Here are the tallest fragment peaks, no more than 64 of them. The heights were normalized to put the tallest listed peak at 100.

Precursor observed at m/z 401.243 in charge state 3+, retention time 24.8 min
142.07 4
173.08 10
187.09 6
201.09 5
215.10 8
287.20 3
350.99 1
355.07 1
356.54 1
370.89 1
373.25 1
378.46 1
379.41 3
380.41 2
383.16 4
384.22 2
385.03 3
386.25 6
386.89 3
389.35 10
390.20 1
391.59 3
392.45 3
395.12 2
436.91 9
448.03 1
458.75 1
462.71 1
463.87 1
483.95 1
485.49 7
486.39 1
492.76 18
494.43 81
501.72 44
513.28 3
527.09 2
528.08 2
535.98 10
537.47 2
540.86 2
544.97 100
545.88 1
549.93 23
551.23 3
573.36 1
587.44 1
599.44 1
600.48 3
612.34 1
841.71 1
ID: ITDAIDKLK[+57.0215]K
Est. probability: 0.35
Close rivals: ITDAIDK[+57.0215]LKK, 0.35
The site of the modification is ambiguous.
Observed mass: 1200.707 Da
What each peak is for the first candidate: 187.09 [a2] | 215.10 [b2] | 287.20 [y4^2] | 379.41 [b7^2] | 383.16 [b4-H2O] | 392.45 [y6-H2O^2] | 436.91 [y7^2] | 485.49 [y8-H2O^2] | 494.43 [y8^2] | 535.98 [y9-H2O^2] | 544.97 [y9^2]

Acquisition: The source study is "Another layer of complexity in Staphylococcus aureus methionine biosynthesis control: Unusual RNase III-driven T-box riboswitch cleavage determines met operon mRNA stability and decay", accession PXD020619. Taxonomy: Staphylococcus aureus subsp. aureus str. Newman. Sample conditions: strain: Newman; material: cells; medium: chemically defined medium without methionine; treatment: methionine addition after methionine deprivation; dose: 10 mM methionine; time: 60 min after methionine addition; method: Orbitrap Elite, label-free. The protease here was trypsin. Method used for fragmentation: CID. Expect fragment mass errors of up to 0.5 m/z.